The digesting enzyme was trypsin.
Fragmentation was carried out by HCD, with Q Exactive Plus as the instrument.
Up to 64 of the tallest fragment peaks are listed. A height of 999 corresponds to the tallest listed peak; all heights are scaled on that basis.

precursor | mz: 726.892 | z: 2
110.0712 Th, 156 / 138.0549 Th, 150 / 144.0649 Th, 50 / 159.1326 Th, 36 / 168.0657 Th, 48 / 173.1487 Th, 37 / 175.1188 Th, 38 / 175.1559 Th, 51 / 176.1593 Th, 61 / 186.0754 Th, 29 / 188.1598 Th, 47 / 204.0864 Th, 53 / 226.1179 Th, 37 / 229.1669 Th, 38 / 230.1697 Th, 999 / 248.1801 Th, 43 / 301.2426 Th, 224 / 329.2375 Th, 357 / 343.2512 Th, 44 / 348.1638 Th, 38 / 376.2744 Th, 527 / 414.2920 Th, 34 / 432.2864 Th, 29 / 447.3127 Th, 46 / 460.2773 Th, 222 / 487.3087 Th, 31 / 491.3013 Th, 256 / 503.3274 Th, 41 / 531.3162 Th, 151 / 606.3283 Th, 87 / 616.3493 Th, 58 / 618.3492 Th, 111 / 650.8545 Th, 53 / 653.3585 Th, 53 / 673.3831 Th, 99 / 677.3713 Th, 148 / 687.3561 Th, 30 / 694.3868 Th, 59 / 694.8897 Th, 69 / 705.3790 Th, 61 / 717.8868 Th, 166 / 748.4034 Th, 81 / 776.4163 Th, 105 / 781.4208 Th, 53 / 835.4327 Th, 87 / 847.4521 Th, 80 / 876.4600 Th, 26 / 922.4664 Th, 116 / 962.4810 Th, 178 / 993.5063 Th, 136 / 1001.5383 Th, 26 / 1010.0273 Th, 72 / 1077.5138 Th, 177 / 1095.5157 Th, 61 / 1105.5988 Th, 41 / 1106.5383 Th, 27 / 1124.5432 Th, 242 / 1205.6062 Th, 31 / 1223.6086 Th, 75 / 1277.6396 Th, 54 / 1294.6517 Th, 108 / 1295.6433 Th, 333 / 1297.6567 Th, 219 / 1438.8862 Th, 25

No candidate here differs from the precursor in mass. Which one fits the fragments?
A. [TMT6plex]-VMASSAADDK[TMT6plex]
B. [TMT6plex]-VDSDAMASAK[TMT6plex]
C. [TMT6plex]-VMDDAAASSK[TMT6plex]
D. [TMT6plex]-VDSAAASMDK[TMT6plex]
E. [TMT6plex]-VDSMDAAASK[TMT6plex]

Option A. b and y ions matched in the spectrum: 18 for A, 5 for B, 6 for C, 7 for D and 4 for E.

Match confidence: 99%
Peak assignments:
230.1697 tag ion
301.2426 a(1)
329.2375 b(1)
376.2744 y(1)
432.2864 a(2)
460.2773 b(2)
491.3013 y(2)
531.3162 b(3)
606.3283 y(3)
618.3492 b(4)
677.3713 y(4)
705.3790 b(5)
717.8868 precursor-H2O 2+
748.4034 y(5)
776.4163 b(6)
835.4327 y(6)
847.4521 b(7)
922.4664 y(7)
962.4810 b(8)
993.5063 y(8)
1077.5138 b(9)
1106.5383 y(9)-H2O
1124.5432 y(9)